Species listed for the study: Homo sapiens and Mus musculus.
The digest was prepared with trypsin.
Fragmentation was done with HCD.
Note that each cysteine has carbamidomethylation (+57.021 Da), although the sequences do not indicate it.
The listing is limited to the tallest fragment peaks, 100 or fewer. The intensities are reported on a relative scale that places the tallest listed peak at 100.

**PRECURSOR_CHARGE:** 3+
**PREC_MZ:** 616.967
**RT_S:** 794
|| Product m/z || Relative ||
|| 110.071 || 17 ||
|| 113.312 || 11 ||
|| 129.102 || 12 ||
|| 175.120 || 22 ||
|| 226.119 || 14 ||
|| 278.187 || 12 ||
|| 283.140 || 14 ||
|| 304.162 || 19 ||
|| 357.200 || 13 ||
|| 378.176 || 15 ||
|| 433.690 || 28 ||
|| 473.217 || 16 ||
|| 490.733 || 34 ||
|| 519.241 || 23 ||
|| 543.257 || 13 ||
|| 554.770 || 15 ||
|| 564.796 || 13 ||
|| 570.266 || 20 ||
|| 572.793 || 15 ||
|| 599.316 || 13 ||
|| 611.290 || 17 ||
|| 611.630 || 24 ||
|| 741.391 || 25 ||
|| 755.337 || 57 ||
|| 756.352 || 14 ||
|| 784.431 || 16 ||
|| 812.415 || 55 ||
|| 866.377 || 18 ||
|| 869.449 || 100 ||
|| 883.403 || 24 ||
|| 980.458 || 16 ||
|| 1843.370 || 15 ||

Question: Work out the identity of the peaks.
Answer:
  175.12 y1
  304.16 y2
  570.27 y4
  755.34 y6
  378.18 y6^2+
  883.40 y7
  980.46 y8
  490.73 y8^2+
  519.24 y9^2+
  554.77 y10^2+
  599.32 b5
  741.39 b7
  812.42 b8
  869.45 b9
  866.38 y7-NH3
  433.69 y7-NH3^2+
  784.43 a8
  611.29 precursor-NH3^3+
  226.12 internal PQ
  283.14 internal GPQ
  110.07 imm(H)
  611.63 precursor-NH3^3+ isotope

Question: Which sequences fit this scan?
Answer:
- LAEREAAAGPQGQHEER (confident, 99%)

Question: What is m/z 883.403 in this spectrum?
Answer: It is y7 at m/z 883.403: the last 7 residues (QGQHEER), charge 1+.

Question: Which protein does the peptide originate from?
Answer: Microtubule-associated protein 1S (Map1s, Q8C052, Mus musculus), residues 302 to 318.

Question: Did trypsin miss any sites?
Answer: Total missed: 1 (after R4).

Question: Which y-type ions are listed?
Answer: y1, y2, y4, y6, y7, y8, y9 and y10.